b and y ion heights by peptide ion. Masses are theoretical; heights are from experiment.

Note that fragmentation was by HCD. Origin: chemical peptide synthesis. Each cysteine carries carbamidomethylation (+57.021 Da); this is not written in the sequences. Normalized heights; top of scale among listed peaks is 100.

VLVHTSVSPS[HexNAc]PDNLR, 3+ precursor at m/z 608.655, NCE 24
#1 m/z 823.467; relInt 100; ann b8
#2 m/z 736.435; relInt 71; ann b7
#3 m/z 637.367; relInt 16; ann b6
#4 m/z 614.326; relInt 98; ann y5
#5 m/z 550.335; relInt 26; ann b5
#6 m/z 460.764; relInt 6; ann b9^2+
#7 m/z 449.287; relInt 19; ann b4
#8 m/z 412.237; relInt 7; ann b8^2+
#9 m/z 402.246; relInt 19; ann y3
#10 m/z 307.666; relInt 42; ann y5^2+
#11 m/z 213.160; relInt 6; ann b2
#12 m/z 175.119; relInt 5; ann y1

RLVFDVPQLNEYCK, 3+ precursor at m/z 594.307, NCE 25
#1 m/z 1051.488; relInt 14; ann y8
#2 m/z 955.536; relInt 8; ann b8
#3 m/z 954.435; relInt 7; ann y7
#4 m/z 826.376; relInt 17; ann y6
#5 m/z 730.425; relInt 72; ann b6
#6 m/z 713.292; relInt 18; ann y5
#7 m/z 656.356; relInt 2; ann b11^2+
#8 m/z 631.356; relInt 54; ann b5
#9 m/z 599.249; relInt 4; ann y4
#10 m/z 575.782; relInt 2; ann y9^2+
#11 m/z 534.814; relInt 2; ann b9^2+
#12 m/z 526.247; relInt 100; ann y8^2+
#13 m/z 516.329; relInt 2; ann b4
#14 m/z 478.272; relInt 2; ann b8^2+
#15 m/z 470.207; relInt 4; ann y3
#16 m/z 414.242; relInt 3; ann b7^2+
#17 m/z 413.692; relInt 2; ann y6^2+
#18 m/z 369.261; relInt 3; ann b3
#19 m/z 365.716; relInt 1; ann b6^2+
#20 m/z 316.182; relInt 1; ann b5^2+
#21 m/z 307.143; relInt 4; ann y2
#22 m/z 147.113; relInt 3; ann y1

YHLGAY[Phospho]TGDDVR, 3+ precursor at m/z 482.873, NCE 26
#1 m/z 943.371; relInt 2; ann b8
#2 m/z 886.349; relInt 2; ann b7
#3 m/z 785.302; relInt 46; ann b6
#4 m/z 662.310; relInt 33; ann y6
#5 m/z 561.263; relInt 100; ann y5
#6 m/z 542.272; relInt 54; ann b5
#7 m/z 504.241; relInt 44; ann y4
#8 m/z 471.235; relInt 6; ann b4
#9 m/z 443.678; relInt 15; ann b7^2+
#10 m/z 414.214; relInt 14; ann b3
#11 m/z 393.155; relInt 13; ann b6^2+
#12 m/z 389.214; relInt 30; ann y3
#13 m/z 331.659; relInt 14; ann y6^2+
#14 m/z 301.130; relInt 25; ann b2
#15 m/z 281.135; relInt 5; ann y5^2+
#16 m/z 274.187; relInt 69; ann y2
#17 m/z 252.624; relInt 2; ann y4^2+
#18 m/z 175.119; relInt 10; ann y1

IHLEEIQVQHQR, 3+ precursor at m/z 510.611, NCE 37
#1 m/z 1166.591; relInt 5; ann y9
#2 m/z 1037.549; relInt 9; ann y8
#3 m/z 908.506; relInt 9; ann y7
#4 m/z 863.462; relInt 4; ann b7
#5 m/z 795.422; relInt 31; ann y6
#6 m/z 735.404; relInt 12; ann b6
#7 m/z 708.871; relInt 2; ann y11^2+
#8 m/z 667.363; relInt 52; ann y5
#9 m/z 640.341; relInt 9; ann y10^2+
#10 m/z 622.320; relInt 46; ann b5
#11 m/z 583.799; relInt 7; ann y9^2+
#12 m/z 568.295; relInt 63; ann y4
#13 m/z 519.278; relInt 5; ann y8^2+
#14 m/z 493.277; relInt 10; ann b4
#15 m/z 454.757; relInt 7; ann y7^2+
#16 m/z 440.236; relInt 59; ann y3
#17 m/z 398.215; relInt 5; ann y6^2+
#18 m/z 364.234; relInt 21; ann b3
#19 m/z 334.185; relInt 4; ann y5^2+
#20 m/z 311.663; relInt 3; ann b5^2+
#21 m/z 303.178; relInt 30; ann y2
#22 m/z 284.651; relInt 2; ann y4^2+
#23 m/z 251.150; relInt 100; ann b2
#24 m/z 220.622; relInt 10; ann y3^2+
#25 m/z 175.119; relInt 22; ann y1

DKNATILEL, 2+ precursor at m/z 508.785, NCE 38
#1 m/z 756.425; relInt 7; ann b7
#2 m/z 643.341; relInt 37; ann b6
#3 m/z 530.257; relInt 22; ann b5
#4 m/z 429.209; relInt 19; ann b4
#5 m/z 374.229; relInt 2; ann y3
#6 m/z 358.172; relInt 15; ann b3
#7 m/z 261.145; relInt 10; ann y2
#8 m/z 244.129; relInt 20; ann b2
#9 m/z 132.102; relInt 100; ann y1

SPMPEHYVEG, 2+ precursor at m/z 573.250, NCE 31
#1 m/z 1058.461; relInt 2; ann y9
#2 m/z 961.408; relInt 33; ann y8
#3 m/z 941.419; relInt 35; ann b8
#4 m/z 842.350; relInt 35; ann b7
#5 m/z 830.368; relInt 100; ann y7
#6 m/z 733.315; relInt 4; ann y6
#7 m/z 679.287; relInt 32; ann b6
#8 m/z 604.273; relInt 17; ann y5
#9 m/z 542.228; relInt 2; ann b5
#10 m/z 535.734; relInt 23; ann b9^2+
#11 m/z 529.734; relInt 21; ann y9^2+
#12 m/z 481.208; relInt 5; ann y8^2+
#13 m/z 471.213; relInt 19; ann b8^2+
#14 m/z 467.214; relInt 3; ann y4
#15 m/z 421.679; relInt 55; ann b7^2+
#16 m/z 415.688; relInt 6; ann y7^2+
#17 m/z 413.185; relInt 3; ann b4
#18 m/z 340.147; relInt 12; ann b6^2+
#19 m/z 316.133; relInt 12; ann b3
#20 m/z 304.150; relInt 8; ann y3
#21 m/z 205.082; relInt 20; ann y2
#22 m/z 185.092; relInt 68; ann b2

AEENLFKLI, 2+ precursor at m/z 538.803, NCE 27
#1 m/z 1005.562; relInt 4; ann y8
#2 m/z 945.504; relInt 52; ann b8
#3 m/z 876.519; relInt 63; ann y7
#4 m/z 832.420; relInt 19; ann b7
#5 m/z 747.476; relInt 33; ann y6
#6 m/z 704.325; relInt 29; ann b6
#7 m/z 633.433; relInt 19; ann y5
#8 m/z 557.257; relInt 33; ann b5
#9 m/z 520.349; relInt 58; ann y4
#10 m/z 503.284; relInt 4; ann y8^2+
#11 m/z 473.256; relInt 3; ann b8^2+
#12 m/z 444.173; relInt 14; ann b4
#13 m/z 438.763; relInt 3; ann y7^2+
#14 m/z 416.714; relInt 5; ann b7^2+
#15 m/z 373.281; relInt 47; ann y3
#16 m/z 330.130; relInt 17; ann b3
#17 m/z 245.186; relInt 46; ann y2
#18 m/z 201.087; relInt 100; ann b2
#19 m/z 132.102; relInt 51; ann y1

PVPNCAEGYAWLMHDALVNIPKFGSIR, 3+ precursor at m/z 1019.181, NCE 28
#1 m/z 1697.916; relInt 4; ann y15
#2 m/z 1566.875; relInt 7; ann y14
#3 m/z 1430.207; relInt 13; ann y25^2+
#4 m/z 1429.816; relInt 13; ann y13
#5 m/z 1381.681; relInt 4; ann y24^2+
#6 m/z 1324.659; relInt 9; ann y23^2+
#7 m/z 1314.789; relInt 16; ann y12
#8 m/z 1244.644; relInt 13; ann y22^2+
#9 m/z 1243.752; relInt 11; ann y11
#10 m/z 1209.125; relInt 11; ann y21^2+
#11 m/z 1144.604; relInt 22; ann y20^2+
#12 m/z 1130.668; relInt 24; ann y10
#13 m/z 1059.456; relInt 2; ann b10
#14 m/z 1034.562; relInt 16; ann y18^2+
#15 m/z 1031.600; relInt 33; ann y9
#16 m/z 999.043; relInt 11; ann y17^2+
#17 m/z 963.437; relInt 4; ann b17^2+
#18 m/z 917.557; relInt 11; ann y8
#19 m/z 906.003; relInt 9; ann y16^2+
#20 m/z 849.461; relInt 13; ann y15^2+
#21 m/z 804.473; relInt 100; ann y7
#22 m/z 783.941; relInt 13; ann y14^2+
#23 m/z 715.412; relInt 4; ann y13^2+
#24 m/z 707.420; relInt 2; ann y6
#25 m/z 657.898; relInt 2; ann y12^2+
#26 m/z 579.325; relInt 9; ann y5
#27 m/z 568.255; relInt 4; ann b5
#28 m/z 565.838; relInt 2; ann y10^2+
#29 m/z 516.303; relInt 2; ann y9^2+
#30 m/z 432.257; relInt 9; ann y4
#31 m/z 402.740; relInt 7; ann y7^2+
#32 m/z 197.128; relInt 29; ann b2
#33 m/z 175.119; relInt 11; ann y1

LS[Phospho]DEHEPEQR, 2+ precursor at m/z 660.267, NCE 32
#1 m/z 1039.444; relInt 3; ann y8
#2 m/z 924.417; relInt 6; ann y7
#3 m/z 795.374; relInt 17; ann y6
#4 m/z 658.315; relInt 38; ann y5
#5 m/z 529.273; relInt 100; ann y4
#6 m/z 520.226; relInt 7; ann y8^2+
#7 m/z 462.712; relInt 18; ann y7^2+
#8 m/z 432.220; relInt 3; ann y3
#9 m/z 398.191; relInt 21; ann y6^2+
#10 m/z 303.178; relInt 27; ann y2
#11 m/z 175.119; relInt 11; ann y1

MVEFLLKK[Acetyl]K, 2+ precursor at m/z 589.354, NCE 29
#1 m/z 1046.661; relInt 16; ann y8
#2 m/z 1031.596; relInt 4; ann b8
#3 m/z 947.592; relInt 100; ann y7
#4 m/z 818.550; relInt 50; ann y6
#5 m/z 671.481; relInt 30; ann y5
#6 m/z 620.311; relInt 11; ann b5
#7 m/z 558.397; relInt 31; ann y4
#8 m/z 523.834; relInt 35; ann y8^2+
#9 m/z 507.227; relInt 10; ann b4
#10 m/z 474.300; relInt 50; ann y7^2+
#11 m/z 445.313; relInt 31; ann y3
#12 m/z 409.779; relInt 4; ann y6^2+
#13 m/z 360.159; relInt 39; ann b3
#14 m/z 317.218; relInt 42; ann y2
#15 m/z 231.116; relInt 64; ann b2
#16 m/z 147.113; relInt 29; ann y1

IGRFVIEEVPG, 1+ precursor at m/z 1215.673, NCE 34
#1 m/z 1140.641; relInt 3; ann b10
#2 m/z 1102.589; relInt 4; ann y10
#3 m/z 1045.568; relInt 6; ann y9
#4 m/z 1043.588; relInt 25; ann b9
#5 m/z 944.520; relInt 100; ann b8
#6 m/z 815.477; relInt 46; ann b7
#7 m/z 686.435; relInt 10; ann b6
#8 m/z 573.351; relInt 11; ann b5
#9 m/z 474.282; relInt 11; ann b4
#10 m/z 327.214; relInt 31; ann b3
#11 m/z 272.160; relInt 2; ann y3
#12 m/z 173.092; relInt 8; ann y2
#13 m/z 171.113; relInt 2; ann b2